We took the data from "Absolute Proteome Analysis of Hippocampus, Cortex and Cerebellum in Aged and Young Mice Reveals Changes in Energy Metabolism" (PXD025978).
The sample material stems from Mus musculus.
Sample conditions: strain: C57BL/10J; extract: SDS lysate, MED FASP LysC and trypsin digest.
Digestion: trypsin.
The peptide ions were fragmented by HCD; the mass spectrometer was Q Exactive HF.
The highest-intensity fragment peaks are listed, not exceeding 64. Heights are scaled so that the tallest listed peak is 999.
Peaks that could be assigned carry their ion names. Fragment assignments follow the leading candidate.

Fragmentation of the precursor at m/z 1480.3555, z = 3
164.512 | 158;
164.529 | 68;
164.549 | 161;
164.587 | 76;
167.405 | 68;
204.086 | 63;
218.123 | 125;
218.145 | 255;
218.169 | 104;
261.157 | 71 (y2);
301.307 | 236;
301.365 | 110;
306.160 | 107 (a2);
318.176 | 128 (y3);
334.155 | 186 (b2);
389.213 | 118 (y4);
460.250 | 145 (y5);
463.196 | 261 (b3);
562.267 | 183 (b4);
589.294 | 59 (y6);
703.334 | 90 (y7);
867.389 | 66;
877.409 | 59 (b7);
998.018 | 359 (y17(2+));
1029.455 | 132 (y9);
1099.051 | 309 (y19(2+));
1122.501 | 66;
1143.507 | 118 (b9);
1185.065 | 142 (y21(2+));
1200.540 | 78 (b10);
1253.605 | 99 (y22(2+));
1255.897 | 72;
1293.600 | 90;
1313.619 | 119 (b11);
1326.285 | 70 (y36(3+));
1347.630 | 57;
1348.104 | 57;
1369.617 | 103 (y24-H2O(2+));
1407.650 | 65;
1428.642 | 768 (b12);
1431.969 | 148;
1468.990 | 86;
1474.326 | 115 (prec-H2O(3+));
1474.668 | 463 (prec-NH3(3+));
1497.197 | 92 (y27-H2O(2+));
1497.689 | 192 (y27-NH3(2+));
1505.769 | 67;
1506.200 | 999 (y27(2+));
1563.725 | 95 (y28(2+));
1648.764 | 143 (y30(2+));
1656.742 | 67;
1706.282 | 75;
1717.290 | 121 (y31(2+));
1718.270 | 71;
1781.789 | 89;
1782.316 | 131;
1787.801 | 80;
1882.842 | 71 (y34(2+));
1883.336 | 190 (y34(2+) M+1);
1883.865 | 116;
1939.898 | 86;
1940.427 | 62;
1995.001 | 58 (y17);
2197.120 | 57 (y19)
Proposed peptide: FWEVISDEHGIDPTGSYHGDSDLQLERINVYYNEAAGNK - 99%
Calculated monoisotopic mass: 4438.0414 Da
Mass error: +0.7 ppm
Share of listed intensity explained: 68%
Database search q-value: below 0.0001